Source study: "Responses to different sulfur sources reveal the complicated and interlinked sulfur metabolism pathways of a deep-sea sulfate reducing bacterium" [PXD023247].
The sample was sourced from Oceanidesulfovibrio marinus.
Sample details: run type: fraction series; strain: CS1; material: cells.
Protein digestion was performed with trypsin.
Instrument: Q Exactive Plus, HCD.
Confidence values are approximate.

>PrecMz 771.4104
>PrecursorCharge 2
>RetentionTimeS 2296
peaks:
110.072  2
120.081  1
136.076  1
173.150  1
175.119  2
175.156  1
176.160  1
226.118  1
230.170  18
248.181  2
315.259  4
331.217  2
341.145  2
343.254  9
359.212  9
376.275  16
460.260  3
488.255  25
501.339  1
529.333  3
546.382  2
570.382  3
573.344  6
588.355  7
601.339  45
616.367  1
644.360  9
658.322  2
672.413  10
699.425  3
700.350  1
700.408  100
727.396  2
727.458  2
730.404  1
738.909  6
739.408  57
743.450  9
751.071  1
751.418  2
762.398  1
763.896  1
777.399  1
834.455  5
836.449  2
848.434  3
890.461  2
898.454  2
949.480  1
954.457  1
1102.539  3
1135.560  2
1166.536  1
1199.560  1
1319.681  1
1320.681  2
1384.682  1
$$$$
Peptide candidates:
1) (+229.16)-LWDM(+15.99)YPDK(+229.16): 90%
PTMs: a TMT 6/10/11-plex tag on the N-terminus, oxidation on M4 and a TMT 6/10/11-plex tag on K8; Molecular formula: C66[13C]8H110N12[15N]2O19S; Calculated mass: 1540.8001 Da; Intensity explained: 37%; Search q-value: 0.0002; Taxon: Oceanidesulfovibrio marinus; Neutral mass: 1540.806 Da; Residues whose order the peaks leave open: P6-D7
Assignments: y(1) at 376.275 | y(3) at 588.355 | y(4) at 751.418 | y(5) at 898.454 | y(7) at 1199.560 | b(1) at 343.254 | b(2) at 529.333 | b(3) at 644.360 | b(5) at 954.457 | b(7) at 1166.536 | y(5)-64 at 834.455 | y(6)-64 at 949.480 | y(7)-64 at 1135.560 | b(4)-64 at 727.396 | b(5)-64 at 890.461 | b(7)-64 at 1102.539 | a(1) at 315.259 | a(2) at 501.339 | a(3) at 616.367 | prec-64^2+ at 739.408 | prec-18^2+ at 762.398 | Y immonium at 136.076 | intact tag at 230.170